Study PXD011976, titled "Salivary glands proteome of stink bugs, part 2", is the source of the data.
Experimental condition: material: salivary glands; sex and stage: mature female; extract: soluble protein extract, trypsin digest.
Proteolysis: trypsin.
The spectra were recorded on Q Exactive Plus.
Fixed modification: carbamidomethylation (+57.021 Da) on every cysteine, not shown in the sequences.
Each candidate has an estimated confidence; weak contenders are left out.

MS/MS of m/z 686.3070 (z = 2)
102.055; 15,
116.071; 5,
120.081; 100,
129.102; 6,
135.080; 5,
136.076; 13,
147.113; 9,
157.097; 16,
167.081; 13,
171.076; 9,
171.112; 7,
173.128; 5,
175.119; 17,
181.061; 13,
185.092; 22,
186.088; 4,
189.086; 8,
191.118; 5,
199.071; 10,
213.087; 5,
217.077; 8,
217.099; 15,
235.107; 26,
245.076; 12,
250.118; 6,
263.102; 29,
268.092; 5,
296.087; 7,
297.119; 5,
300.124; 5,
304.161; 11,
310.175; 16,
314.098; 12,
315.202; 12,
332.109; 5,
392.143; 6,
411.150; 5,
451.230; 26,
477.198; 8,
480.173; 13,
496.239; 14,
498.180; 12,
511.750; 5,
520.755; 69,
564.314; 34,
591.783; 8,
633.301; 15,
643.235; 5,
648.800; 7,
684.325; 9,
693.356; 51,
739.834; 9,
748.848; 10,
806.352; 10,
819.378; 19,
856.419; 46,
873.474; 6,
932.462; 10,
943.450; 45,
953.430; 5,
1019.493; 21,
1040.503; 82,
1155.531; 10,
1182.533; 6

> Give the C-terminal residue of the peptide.
Residue: arginine (R).

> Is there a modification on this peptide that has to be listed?
No reportable modification.

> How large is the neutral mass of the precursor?
(m/z − 1.00728) × 2 = 1370.599 Da.

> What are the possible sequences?
ESDPSYELFER (confidence 0.99)

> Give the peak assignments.
102.055 = a1; 120.081 = immonium F; 136.076 = immonium Y; 157.097 = int(PS-CO); 167.081 = int(PS-H2O); 175.119 = y1; 185.092 = int(PS); 189.086 = a2; 199.071 = b2-H2O; 213.087 = int(DP); 304.161 = y2; 314.098 = b3-H2O; 332.109 = b3; 411.150 = b4-H2O; 451.230 = y3; 477.198 = int(PSYE); 498.180 = b5-H2O; 511.750 = y8-H2O++; 520.755 = y8++; 564.314 = y4; 693.356 = y5; 856.419 = y6; 943.450 = y7; 1040.503 = y8; 1155.531 = y9

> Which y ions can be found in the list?
y1, y2, y3, y4, y5, y6, y7, y8 and y9.

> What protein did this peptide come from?
alanine transaminase (NEZAVI_LOCUS8323, A0A9P0HAM7), residues 282 to 292.

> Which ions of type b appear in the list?
b3.

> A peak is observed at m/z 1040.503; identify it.
The peak at m/z 1040.503 is assigned to y8, which represents the last 8 residues (PSYELFER), charge 1+.